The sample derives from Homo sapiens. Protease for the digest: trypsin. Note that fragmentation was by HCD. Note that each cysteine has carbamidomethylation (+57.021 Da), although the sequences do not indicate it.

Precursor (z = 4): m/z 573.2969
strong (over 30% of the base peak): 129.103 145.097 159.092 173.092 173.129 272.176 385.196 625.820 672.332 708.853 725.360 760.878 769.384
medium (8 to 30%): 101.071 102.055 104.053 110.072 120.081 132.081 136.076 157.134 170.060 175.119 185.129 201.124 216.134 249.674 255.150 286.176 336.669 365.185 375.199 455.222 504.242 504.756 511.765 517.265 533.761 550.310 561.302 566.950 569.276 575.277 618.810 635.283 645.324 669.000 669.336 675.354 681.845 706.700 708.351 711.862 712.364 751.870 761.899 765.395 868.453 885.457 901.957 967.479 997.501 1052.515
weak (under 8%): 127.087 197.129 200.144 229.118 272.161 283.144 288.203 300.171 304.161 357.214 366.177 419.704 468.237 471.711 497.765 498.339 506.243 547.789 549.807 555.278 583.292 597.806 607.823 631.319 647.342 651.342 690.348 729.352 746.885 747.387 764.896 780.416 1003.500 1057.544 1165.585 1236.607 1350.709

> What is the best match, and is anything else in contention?
  TALAMGADRGIHVEVPPAEAER 99%

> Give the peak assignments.
102.055 imm E, 104.053 imm M, 110.072 imm H, 145.097 a2, 173.092 b2, 175.119 y1, 286.176 b3, 304.161 y2, 336.669 y6^2, 357.214 b4, 366.177 internal HVE, 375.199 y3, 385.196 y7^2, 504.242 y4, 575.277 y5, 597.806 b12^2, 645.324 y18^3, 647.342 b13^2, 669.000 y19^3, 669.336 y19^3 iso1, 672.332 y6, 706.700 y20^3, 711.862 b14^2, 712.364 b14^2 iso1, 769.384 y7, 780.416 y14^2, 868.453 y8, 885.457 b18-NH3^2, 901.957 y17^2, 967.479 y18^2, 997.501 y9, 1057.544 b11